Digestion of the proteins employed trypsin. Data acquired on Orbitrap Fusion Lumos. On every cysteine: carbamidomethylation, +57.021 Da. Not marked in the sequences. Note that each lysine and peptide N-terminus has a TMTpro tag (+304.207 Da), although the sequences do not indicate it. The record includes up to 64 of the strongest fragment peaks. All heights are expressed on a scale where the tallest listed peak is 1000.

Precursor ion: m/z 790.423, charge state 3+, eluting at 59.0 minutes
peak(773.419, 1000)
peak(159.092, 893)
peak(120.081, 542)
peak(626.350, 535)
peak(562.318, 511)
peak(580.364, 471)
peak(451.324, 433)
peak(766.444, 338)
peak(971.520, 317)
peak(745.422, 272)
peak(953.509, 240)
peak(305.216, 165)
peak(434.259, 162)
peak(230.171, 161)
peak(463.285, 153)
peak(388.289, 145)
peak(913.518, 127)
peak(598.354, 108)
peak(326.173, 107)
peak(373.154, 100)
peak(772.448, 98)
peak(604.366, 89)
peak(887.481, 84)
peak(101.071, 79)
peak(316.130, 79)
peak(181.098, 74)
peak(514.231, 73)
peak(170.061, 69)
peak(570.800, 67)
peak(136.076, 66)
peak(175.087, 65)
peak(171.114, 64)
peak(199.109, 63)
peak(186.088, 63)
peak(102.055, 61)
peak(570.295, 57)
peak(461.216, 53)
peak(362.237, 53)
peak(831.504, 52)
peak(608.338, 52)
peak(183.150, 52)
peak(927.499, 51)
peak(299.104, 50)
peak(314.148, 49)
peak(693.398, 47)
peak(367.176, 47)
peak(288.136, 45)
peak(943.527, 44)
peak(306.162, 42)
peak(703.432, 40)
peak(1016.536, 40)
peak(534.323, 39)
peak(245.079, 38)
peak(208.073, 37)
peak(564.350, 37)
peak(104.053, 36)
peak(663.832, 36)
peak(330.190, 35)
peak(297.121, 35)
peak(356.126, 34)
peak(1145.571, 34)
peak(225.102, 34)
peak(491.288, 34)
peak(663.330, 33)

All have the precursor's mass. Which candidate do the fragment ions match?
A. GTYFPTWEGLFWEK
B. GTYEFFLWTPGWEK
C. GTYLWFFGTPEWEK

Option: A; peptide: GTYFPTWEGLFWEK.

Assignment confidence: high
Explained peaks:
773.419	b4
159.092	imm W
120.081	imm F
626.350	b3
580.364	y2
451.324	y1
766.444	y3
971.520	b6
745.422	a4
953.509	b6-H2O
305.216	tag ion
463.285	b2
913.518	y4
598.354	a3
373.154	internal WEG
316.130	internal WE
181.098	internal PT-H2O
514.231	internal PTWE
136.076	imm Y
171.114	internal GL
199.109	internal PT
102.055	imm E
362.237	b1
608.338	b3-H2O
288.136	internal TW
943.527	a6